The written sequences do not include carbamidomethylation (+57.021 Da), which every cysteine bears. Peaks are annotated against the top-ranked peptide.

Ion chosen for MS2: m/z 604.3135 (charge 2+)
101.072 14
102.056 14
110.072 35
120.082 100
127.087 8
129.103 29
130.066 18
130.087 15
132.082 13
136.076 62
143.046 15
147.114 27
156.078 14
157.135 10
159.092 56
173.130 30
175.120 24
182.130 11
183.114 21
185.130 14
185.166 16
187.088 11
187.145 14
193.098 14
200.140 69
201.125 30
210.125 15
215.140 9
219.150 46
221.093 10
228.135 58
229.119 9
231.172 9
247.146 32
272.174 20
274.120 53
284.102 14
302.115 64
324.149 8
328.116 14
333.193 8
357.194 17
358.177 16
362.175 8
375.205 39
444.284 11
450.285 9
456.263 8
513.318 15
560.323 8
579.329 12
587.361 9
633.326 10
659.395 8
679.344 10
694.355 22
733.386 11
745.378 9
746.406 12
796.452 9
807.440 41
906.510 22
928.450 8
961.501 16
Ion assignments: y1 at 147.114 | y3 at 450.285 | y4 at 579.329 | y5 at 694.355 | y6 at 807.440 | y7 at 906.510 | b2 at 302.115 | y1-H2O at 129.103 | y1-NH3 at 130.087 | b2-H2O at 284.102 | a2 at 274.120 | imm E at 102.056 | imm F at 120.082 | imm W at 159.092
Match: DWVLDEFRK
ID confidence: 0.99
PTMs: none | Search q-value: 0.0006 | From protein: ATP-dependent RNA helicase DBP2 (DBP2, Q59LU0) | Residues whose order the peaks leave open: D1-W2, F7-R8

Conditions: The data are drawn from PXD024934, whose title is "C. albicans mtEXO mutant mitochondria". The sample analysed here came from Candida albicans. The sample: material: isolated mitochondria; extract: FASP trypsin digest. Digestion enzyme: trypsin. The measurements used LTQ Orbitrap Elite as the mass spectrometer and HCD for fragmentation.